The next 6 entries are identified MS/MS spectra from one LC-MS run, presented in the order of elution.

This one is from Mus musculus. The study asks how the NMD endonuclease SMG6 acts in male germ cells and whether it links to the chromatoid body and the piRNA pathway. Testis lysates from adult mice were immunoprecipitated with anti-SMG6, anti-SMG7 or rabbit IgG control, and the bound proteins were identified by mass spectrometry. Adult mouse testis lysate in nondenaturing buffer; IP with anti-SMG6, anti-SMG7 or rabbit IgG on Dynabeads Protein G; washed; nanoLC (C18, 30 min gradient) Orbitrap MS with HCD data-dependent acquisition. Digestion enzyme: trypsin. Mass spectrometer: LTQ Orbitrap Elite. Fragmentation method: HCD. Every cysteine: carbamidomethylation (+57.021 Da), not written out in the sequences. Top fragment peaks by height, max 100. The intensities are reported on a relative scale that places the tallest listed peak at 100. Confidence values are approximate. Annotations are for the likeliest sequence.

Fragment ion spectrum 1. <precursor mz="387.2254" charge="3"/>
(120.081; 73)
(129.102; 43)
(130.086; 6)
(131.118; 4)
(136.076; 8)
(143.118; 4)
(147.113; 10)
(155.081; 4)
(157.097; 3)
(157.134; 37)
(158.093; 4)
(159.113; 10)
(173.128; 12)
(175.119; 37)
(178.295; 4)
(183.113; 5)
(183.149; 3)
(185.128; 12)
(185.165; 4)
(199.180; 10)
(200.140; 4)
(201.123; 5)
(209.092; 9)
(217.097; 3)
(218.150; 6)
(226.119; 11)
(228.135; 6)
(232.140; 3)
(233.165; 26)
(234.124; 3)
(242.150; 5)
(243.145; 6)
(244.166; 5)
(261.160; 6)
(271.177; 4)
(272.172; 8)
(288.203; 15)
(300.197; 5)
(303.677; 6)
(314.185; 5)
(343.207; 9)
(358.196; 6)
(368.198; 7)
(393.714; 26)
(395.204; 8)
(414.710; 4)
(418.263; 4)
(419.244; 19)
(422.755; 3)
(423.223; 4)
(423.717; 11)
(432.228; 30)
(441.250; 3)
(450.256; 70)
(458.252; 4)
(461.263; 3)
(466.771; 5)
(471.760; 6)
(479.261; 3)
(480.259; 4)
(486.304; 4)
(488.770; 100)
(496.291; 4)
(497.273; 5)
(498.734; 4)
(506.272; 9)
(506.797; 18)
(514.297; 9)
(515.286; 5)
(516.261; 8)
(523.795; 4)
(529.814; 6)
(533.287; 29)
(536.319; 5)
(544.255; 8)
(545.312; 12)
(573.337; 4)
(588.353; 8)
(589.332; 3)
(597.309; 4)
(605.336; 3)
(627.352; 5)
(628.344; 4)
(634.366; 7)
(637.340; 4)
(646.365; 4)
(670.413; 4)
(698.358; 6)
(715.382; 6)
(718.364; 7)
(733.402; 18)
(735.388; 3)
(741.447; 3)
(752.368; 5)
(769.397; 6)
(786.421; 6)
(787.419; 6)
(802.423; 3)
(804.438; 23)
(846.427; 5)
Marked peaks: y1-NH3+ at 158.093 | y1+ at 175.119 | a2+ at 200.140 | b2+ at 228.135 | y2-NH3+ at 271.177 | y2+ at 288.203 | internal NKA at 314.185 | y6-H2O++ at 358.196 | y7-H2O++ at 393.714 | y3+ at 419.244 | y8++ at 466.771 | a5+ at 486.304 | b5-H2O+ at 496.291 | b5-NH3+ at 497.273 | b5+ at 514.297 | y4-NH3+ at 516.261 | y9++ at 523.795 | y4+ at 533.287 | y5+ at 646.365 | y6+ at 733.402 | y7-NH3+ at 787.419 | y7+ at 804.438
ID: LNKASINMLR - 0.99

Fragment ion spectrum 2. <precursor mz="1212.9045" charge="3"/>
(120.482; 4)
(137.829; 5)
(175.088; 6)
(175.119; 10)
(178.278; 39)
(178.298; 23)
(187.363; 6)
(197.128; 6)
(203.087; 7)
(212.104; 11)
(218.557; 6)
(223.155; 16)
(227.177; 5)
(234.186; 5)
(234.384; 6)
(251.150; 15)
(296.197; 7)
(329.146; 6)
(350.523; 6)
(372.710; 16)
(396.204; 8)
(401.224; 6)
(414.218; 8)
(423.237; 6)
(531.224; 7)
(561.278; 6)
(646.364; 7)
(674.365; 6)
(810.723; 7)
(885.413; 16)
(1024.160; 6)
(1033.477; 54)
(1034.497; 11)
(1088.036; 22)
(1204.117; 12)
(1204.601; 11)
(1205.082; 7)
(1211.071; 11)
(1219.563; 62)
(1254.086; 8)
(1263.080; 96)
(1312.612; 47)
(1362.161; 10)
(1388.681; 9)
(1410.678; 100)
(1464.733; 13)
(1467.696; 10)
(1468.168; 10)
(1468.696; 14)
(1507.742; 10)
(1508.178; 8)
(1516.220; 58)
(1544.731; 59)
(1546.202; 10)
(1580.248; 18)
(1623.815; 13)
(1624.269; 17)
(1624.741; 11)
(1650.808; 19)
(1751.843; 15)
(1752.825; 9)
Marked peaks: a2+ at 175.088 | y1+ at 175.119 | internal PV at 197.128 | b2+ at 203.087 | internal PN at 212.104 | internal PVV at 296.197 | y6++ at 372.710 | y3-NH3+ at 401.224 | y7++ at 423.237 | b6-H2O+ at 531.224 | y16++ at 885.413 | y19++ at 1033.477 | y22-NH3++ at 1211.071 | y22++ at 1219.563 | y23-H2O++ at 1254.086 | y23++ at 1263.080 | y24++ at 1312.612 | y25++ at 1362.161 | y26++ at 1410.678 | y27++ at 1467.696 | y28-NH3++ at 1507.742 | y28++ at 1516.220 | y29++ at 1544.731 | y30++ at 1580.248 | b17-H2O+ at 1650.808
ID: MASTSAGPNPVVSPFQPAQGPSGYCMTATPTQSRR - 0.90
Probable co-eluting peptide: HIYFITGETKDQVANSAFVER [z=2] - b2+ at 251.150 | b4+ at 561.278 | b5+ at 674.365 | y13+ at 1464.733 | y16+ at 1751.843

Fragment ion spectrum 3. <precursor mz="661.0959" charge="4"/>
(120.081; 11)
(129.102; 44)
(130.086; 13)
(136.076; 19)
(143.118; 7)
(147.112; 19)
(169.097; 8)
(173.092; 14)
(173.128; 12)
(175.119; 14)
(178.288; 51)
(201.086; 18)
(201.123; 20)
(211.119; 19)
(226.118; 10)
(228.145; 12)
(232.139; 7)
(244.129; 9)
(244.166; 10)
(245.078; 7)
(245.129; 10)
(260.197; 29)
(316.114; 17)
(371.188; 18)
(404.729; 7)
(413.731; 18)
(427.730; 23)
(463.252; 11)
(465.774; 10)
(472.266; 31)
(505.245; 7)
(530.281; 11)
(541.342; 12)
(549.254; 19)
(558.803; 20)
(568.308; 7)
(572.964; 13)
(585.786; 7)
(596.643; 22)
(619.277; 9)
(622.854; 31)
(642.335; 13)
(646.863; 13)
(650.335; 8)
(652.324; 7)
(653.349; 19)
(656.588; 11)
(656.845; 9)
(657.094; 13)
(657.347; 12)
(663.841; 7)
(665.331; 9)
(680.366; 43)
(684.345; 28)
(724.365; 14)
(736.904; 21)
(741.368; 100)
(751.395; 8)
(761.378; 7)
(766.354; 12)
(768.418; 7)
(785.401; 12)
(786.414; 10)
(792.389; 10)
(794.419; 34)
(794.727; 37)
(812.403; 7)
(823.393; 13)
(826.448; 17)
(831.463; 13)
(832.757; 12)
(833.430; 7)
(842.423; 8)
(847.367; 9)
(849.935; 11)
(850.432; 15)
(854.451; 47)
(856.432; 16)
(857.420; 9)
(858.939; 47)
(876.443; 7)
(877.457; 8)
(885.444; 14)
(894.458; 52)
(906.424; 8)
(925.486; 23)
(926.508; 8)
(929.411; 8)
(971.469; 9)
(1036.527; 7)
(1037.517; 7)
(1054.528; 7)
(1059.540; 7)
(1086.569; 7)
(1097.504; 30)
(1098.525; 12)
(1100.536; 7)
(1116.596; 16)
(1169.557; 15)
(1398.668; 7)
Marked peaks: F immonium at 120.081 | y1-H2O+ at 129.102 | y1-NH3+ at 130.086 | y1+ at 147.112 | internal AE-CO at 173.092 | internal AE at 201.086 | b2-NH3+ at 211.119 | b2+ at 228.145 | internal DK at 244.129 | internal ED at 245.078 | internal PF at 245.129 | y2+ at 260.197 | internal AED at 316.114 | b7++ at 371.188 | b8++ at 427.730 | b9++ at 463.252 | y8++ at 465.774 | b4+ at 472.266 | y10++ at 558.803 | y15+++ at 572.964 | y16+++ at 596.643 | y11++ at 622.854 | y18+++ at 653.349 | p-H2O++++ at 656.588 | p-NH3++++ at 656.845 | p-NH3++++ iso1 at 657.094 | p-NH3++++ iso2 at 657.347 | y12++ at 680.366 | b6+ at 684.345 | y13++ at 736.904 | b7+ at 741.368 | y14++ at 794.419 | b22+++ at 794.727 | y7+ at 831.463 | y15-H2O++ at 849.935 | y15-NH3++ at 850.432 | b8+ at 854.451 | y15++ at 858.939 | y16-H2O++ at 885.444 | y16++ at 894.458 | b9+ at 925.486 | b10-H2O+ at 1036.527 | b10-NH3+ at 1037.517 | b10+ at 1054.528 | y10+ at 1116.596 | b11+ at 1169.557
ID: ARPFPDGLAEDIDKGEVSARQELK - 0.99

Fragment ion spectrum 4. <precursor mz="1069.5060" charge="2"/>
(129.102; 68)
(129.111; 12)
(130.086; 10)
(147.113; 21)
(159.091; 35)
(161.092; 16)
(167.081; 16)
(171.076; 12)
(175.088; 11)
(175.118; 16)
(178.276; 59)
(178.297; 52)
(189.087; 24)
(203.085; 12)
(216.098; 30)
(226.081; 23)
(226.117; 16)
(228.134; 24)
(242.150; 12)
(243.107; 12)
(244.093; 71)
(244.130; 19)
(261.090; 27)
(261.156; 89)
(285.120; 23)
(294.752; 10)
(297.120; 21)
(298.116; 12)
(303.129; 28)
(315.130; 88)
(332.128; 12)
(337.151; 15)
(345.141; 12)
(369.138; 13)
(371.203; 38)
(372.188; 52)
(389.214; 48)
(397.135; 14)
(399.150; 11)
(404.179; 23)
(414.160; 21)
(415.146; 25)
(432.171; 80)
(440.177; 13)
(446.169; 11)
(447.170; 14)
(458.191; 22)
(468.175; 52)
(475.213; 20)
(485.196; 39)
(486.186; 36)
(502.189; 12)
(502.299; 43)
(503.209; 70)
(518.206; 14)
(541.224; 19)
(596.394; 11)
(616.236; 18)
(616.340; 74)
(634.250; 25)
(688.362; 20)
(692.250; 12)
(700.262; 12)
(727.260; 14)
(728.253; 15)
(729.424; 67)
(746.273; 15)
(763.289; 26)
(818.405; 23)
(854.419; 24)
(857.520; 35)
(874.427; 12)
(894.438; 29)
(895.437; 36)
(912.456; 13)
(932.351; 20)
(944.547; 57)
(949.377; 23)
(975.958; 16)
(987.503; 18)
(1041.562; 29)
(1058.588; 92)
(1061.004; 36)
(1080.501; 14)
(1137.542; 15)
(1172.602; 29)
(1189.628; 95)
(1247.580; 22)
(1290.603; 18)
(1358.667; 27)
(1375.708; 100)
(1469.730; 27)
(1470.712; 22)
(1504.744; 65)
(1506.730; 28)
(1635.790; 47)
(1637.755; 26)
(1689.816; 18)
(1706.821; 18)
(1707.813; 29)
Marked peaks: y1-H2O+ at 129.102 | y1-NH3+ at 130.086 | y1+ at 147.113 | W immonium at 159.091 | a2+ at 161.092 | b2-H2O+ at 171.076 | internal AM-CO at 175.088 | b2+ at 189.087 | internal AM at 203.085 | internal TN at 216.098 | internal NE-H2O at 226.081 | internal LN at 228.134 | internal LQ at 242.150 | internal QN at 243.107 | internal NE at 244.093 | y2-NH3+ at 244.130 | internal ME at 261.090 | y2+ at 261.156 | b3-H2O+ at 285.120 | internal NEA-H2O at 297.120 | b3+ at 303.129 | internal NEA at 315.130 | internal EAM at 332.128 | internal TNE at 345.141 | y3-H2O+ at 371.203 | y3-NH3+ at 372.188 | y3+ at 389.214 | a4+ at 404.179 | b4-H2O+ at 414.160 | b4-NH3+ at 415.146 | b4+ at 432.171 | internal NEAM at 446.169 | internal MEW at 447.170 | a5+ at 475.213 | b5-H2O+ at 485.196 | b5-NH3+ at 486.186 | y4+ at 502.299 | b5+ at 503.209 | internal AMEW at 518.206 | b6-H2O+ at 616.236 | y5+ at 616.340 | b6+ at 634.250 | y11++ at 688.362 | y6+ at 729.424 | b7-NH3+ at 746.273 | b7+ at 763.289 | y13++ at 818.405 | y7+ at 857.520 | b8-NH3+ at 932.351 | y8+ at 944.547 | b8+ at 949.377 | y9-NH3+ at 1041.562 | y9+ at 1058.588 | p-NH3++ at 1061.004 | y10-NH3+ at 1172.602 | y10+ at 1189.628 | y11-NH3+ at 1358.667 | y11+ at 1375.708 | y12+ at 1504.744 | y13+ at 1635.790 | y14-NH3+ at 1689.816 | y14+ at 1706.821 | y14+ iso1 at 1707.813
ID: STNEAMEWMNSKLNLQNK - 0.99

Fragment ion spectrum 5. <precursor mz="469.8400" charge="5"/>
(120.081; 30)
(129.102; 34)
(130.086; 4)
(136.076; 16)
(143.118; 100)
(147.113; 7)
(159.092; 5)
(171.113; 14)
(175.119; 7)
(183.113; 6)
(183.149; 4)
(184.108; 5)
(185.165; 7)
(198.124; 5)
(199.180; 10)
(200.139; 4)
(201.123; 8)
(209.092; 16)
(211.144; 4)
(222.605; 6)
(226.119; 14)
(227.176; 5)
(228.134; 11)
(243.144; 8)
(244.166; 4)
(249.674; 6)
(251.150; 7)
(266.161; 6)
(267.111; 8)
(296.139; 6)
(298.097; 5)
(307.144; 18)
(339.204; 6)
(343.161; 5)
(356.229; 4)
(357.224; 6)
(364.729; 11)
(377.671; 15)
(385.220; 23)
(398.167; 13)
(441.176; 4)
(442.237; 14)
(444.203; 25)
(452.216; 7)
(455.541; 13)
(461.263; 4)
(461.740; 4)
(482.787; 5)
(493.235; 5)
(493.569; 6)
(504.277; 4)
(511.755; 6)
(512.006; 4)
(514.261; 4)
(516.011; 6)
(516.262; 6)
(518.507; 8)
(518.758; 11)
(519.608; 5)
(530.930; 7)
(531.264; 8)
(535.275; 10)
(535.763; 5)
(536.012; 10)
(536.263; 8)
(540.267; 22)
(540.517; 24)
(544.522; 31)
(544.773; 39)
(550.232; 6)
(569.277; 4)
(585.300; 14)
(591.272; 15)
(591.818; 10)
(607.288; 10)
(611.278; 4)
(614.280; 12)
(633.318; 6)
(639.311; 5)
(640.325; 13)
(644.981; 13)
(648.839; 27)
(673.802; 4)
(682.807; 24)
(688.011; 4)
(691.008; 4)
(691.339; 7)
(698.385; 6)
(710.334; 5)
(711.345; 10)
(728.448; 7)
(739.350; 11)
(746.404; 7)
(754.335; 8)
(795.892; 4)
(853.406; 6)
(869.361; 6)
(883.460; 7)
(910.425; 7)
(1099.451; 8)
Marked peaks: F immonium at 120.081 | y1-H2O+ at 129.102 | y1-NH3+ at 130.086 | Y immonium at 136.076 | a2+ at 143.118 | y1+ at 147.113 | b2+ at 171.113 | b4-H2O++ at 198.124 | y3++ at 222.605 | y4++ at 296.139 | y2+ at 307.144 | internal LND at 343.161 | internal LNK at 356.229 | y5++ at 377.671 | y3+ at 444.203 | y10+++ at 455.541 | y11+++ at 493.235 | y11+++ iso1 at 493.569 | y12+++ at 530.930 | y12+++ iso1 at 531.264 | y8++ at 550.232 | y13+++ at 569.277 | y4+ at 591.272 | y14+++ at 607.288 | y9++ at 614.280 | y15+++ at 644.981 | y10-H2O++ at 673.802 | y10++ at 682.807 | y11++ at 739.350 | y5+ at 754.335 | y12++ at 795.892 | y13++ at 853.406 | y6+ at 869.361 | y14++ at 910.425 | y8+ at 1099.451
ID: GLNKLNDLLHKTEDYFHCK - 0.99

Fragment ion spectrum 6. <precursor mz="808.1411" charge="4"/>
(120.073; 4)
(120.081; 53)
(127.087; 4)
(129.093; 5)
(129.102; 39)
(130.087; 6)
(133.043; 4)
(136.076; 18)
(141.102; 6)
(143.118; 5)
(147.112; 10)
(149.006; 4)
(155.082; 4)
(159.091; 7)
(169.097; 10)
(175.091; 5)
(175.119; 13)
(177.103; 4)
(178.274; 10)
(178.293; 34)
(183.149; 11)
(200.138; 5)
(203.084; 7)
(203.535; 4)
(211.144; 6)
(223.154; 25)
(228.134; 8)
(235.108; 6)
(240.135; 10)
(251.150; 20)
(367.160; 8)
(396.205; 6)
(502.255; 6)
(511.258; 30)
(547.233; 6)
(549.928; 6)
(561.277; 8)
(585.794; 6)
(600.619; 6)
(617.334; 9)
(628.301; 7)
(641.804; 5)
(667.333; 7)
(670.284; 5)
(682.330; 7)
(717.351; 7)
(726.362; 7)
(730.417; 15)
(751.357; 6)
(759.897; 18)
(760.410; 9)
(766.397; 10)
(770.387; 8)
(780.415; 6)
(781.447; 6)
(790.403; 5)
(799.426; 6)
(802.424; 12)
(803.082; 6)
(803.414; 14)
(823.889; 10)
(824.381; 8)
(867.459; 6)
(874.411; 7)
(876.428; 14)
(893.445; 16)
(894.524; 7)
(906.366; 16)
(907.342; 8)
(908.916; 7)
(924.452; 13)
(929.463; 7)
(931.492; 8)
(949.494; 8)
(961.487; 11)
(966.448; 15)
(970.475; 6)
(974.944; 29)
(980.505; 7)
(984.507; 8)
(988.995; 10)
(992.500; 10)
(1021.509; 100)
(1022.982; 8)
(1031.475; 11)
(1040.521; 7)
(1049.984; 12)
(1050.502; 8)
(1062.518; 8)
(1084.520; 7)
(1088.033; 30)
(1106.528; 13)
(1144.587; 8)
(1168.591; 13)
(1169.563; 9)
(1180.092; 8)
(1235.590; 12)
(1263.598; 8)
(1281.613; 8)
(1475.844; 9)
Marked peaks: F immonium at 120.081 | Y immonium at 136.076 | W immonium at 159.091 | y1+ at 175.119 | internal PPGD at 367.160 | y8-H2O++ at 502.255 | y8++ at 511.258 | y5+ at 766.397 | b14++ at 823.889 | b15++ at 874.411 | b16-H2O++ at 908.916 | y7+ at 924.452 | b17-NH3++ at 966.448 | b17++ at 974.944 | y8+ at 1021.509 | b18-NH3++ at 1022.982 | b18++ at 1031.475 | y9+ at 1168.591 | b10-NH3+ at 1263.598
ID: EQFYHKVNFSPPGDTSNLFPGTWYLER - 0.90